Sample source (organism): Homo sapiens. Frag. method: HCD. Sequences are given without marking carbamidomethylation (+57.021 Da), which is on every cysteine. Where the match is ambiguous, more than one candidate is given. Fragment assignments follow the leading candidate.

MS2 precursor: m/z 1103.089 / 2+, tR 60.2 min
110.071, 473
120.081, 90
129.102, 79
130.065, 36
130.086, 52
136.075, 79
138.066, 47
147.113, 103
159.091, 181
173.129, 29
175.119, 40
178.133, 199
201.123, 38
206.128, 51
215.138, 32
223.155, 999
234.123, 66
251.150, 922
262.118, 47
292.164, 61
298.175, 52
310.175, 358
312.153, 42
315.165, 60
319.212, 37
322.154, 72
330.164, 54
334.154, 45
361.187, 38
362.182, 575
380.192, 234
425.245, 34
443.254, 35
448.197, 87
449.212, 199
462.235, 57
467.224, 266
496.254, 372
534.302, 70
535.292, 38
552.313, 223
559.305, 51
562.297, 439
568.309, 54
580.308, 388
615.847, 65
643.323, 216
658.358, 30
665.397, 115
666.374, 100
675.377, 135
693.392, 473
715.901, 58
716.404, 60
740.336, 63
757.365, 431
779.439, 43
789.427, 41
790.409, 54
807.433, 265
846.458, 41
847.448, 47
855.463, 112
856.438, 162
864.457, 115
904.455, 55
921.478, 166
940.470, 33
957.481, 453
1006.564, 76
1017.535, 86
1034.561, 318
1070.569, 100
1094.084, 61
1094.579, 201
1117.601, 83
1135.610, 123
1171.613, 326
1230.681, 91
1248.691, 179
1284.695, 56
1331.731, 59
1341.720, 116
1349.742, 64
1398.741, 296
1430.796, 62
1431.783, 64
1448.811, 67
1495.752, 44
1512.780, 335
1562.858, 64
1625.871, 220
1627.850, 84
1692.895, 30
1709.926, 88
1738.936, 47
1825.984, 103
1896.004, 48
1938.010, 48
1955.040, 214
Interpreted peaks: 147.11 y1 +K, 310.18 y2 +Y, 496.25 y3 +W, 643.32 y4 +F, 757.37 y5 +N, 856.44 y6 +V, 957.48 y7 +T, 1070.57 y8 +I, 1171.61 y9 +T, 1284.70 y10 +I, 1341.72 y11 +G, 1398.74 y12 +G, 1512.78 y13 +N, 1625.87 y14 +L, 1738.94 y15 +L, 1825.98 y16 +S, 1955.04 y17 +E, 251.15 b2 +HI, 380.19 b3 +E, 467.22 b4 +S, 580.31 b5 +L, 693.39 b6 +L, 807.43 b7 +N, 864.46 b8 +G, 921.48 b9 +G, 1034.56 b10 +I, 1135.61 b11 +T, 568.31 b11++, 1248.69 b12 +I, 1349.74 b13 +T, 675.38 b13++, 1448.81 b14 +V, 1562.86 b15 +N, 1709.93 b16 +F, 855.46 b16++, 1896.00 b17 +W, 129.10 y1-H2O, 130.09 y1-NH3, 292.16 y2-H2O, 740.34 y5-NH3, 1495.75 y13-NH3, 1938.01 y17-NH3, 362.18 b3-H2O, 449.21 b4-H2O, 562.30 b5-H2O, 789.43 b7-H2O, 790.41 b7-NH3, 904.46 b9-NH3, 1017.54 b10-NH3, 1117.60 b11-H2O, 559.31 b11-H2O++, 1230.68 b12-H2O, 615.85 b12-H2O++, 1331.73 b13-H2O, 666.37 b13-H2O++, 1430.80 b14-H2O, 1431.78 b14-NH3, 715.90 b14-H2O++, 1692.90 b16-NH3, 223.16 a2, 552.31 a5, 665.40 a6, 779.44 a7, 1006.56 a10, 1094.08 parent-H2O++, 1094.58 parent-NH3++, 173.13 int SL-CO, 201.12 int SL, 215.14 int IT, 234.12 int NF-CO, 262.12 int NF, 312.15 int IES-H2O, 315.17 int TVN, 330.16 int IES, 334.15 int FW, 361.19 int VNF, 448.20 int NFW, 462.24 int TVNF, 110.07 Imm-H, 120.08 Imm-F, 136.08 Imm-Y, 159.09 Imm-W, 716.40 b14-H2O++ isotope
First choice: HIESLLNGGITITVNFWYK [very strong]
Modified residues: none | Chemical formula: C104H157N25O28 | Theoretical neutral mass: 2204.1630 Da | Share of listed intensity explained: 94% | Source protein: Hypoxia-inducible factor 1-alpha inhibitor (HIF1AN, Q9NWT6) | Organism: Homo sapiens | Neutral mass: 2204.163 Da | Stretches of unproven order: H1-I2